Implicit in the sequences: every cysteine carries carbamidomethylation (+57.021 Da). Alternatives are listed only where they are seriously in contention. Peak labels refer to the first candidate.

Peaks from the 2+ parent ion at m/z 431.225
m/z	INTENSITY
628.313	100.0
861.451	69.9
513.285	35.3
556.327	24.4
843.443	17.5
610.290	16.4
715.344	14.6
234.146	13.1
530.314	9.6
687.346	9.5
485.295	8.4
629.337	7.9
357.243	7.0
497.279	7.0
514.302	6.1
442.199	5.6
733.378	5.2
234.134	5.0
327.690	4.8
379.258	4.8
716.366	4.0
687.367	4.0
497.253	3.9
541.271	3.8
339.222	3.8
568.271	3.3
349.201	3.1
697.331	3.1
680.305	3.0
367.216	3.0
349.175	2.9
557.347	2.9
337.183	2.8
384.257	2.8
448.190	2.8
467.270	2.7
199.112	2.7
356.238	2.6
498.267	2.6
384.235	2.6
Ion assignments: y2 +SK = 234.15 | y3 +D = 349.18 | b4 = 384.24 | b5 +E = 513.29 | b6 +D = 628.31 | b7 +S = 715.34 | y7-H2O = 687.35 | b4-NH3 = 367.22 | b6-H2O = 610.29 | b7-H2O = 697.33 | precursor = 861.45
Ranked matches:
1. RGGIEDSK (good, 90%)
Elemental formula: C34H60N12O14
Calculated monoisotopic mass: 860.4352 Da
Stretches of unproven order: R1-I4

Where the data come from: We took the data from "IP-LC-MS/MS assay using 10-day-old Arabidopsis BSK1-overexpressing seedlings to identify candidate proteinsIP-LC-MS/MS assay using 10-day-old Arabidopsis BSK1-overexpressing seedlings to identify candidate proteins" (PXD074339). The origin of the sample is Arabidopsis thaliana. The sample: material: seedlings; time: 10 days; extract: anti-GFP immunoprecipitation. For digestion, trypsin was used. The mass spectrometer used was timsTOF Pro, with CID as the fragmentation method.